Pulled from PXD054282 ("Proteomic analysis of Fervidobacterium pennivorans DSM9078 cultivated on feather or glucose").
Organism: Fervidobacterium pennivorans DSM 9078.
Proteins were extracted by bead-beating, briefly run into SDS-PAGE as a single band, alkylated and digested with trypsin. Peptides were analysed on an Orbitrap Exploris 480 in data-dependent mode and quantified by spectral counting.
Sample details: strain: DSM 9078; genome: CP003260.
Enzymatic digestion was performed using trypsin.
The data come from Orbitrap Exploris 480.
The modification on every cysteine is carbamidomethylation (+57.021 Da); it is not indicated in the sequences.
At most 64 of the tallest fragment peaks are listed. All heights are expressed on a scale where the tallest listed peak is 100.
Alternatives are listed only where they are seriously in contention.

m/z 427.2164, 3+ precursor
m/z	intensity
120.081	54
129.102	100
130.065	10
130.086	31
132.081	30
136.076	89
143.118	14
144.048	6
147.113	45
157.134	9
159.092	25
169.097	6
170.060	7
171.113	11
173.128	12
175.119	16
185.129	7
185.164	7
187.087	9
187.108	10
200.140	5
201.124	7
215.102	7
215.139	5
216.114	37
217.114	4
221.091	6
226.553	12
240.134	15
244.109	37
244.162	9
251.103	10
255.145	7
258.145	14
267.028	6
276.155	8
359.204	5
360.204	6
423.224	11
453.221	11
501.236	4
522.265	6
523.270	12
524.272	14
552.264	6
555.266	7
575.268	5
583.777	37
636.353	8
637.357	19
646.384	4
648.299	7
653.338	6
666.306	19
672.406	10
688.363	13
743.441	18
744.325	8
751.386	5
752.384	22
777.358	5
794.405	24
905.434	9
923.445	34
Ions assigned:
  147.113 y1
  276.155 y2
  423.224 y3
  552.264 y4
  666.306 y5
  794.405 y6
  923.445 y7
  555.266 y8^2+
  583.777 y9^2+
  171.113 b2
  129.102 y1-H2O
  130.086 y1-NH3
  258.145 y2-H2O
  648.299 y5-H2O
  905.434 y7-H2O
  453.221 y7-H2O^2+
  575.268 y9-NH3^2+
  143.118 a2
  120.081 immonium F
  159.092 immonium W
Possible sequences: {"IGWEKNEFEK": "high"}
Modifications: none | Molecular formula: C59H86N14O18 | Error: +2.3 ppm | Bond coverage: 9 of 9 | Protein match: tRNA-dihydrouridine synthase (Ferpe_0166, H9U9X4) | Position in protein: 140-149 | Residues whose order the peaks leave open: none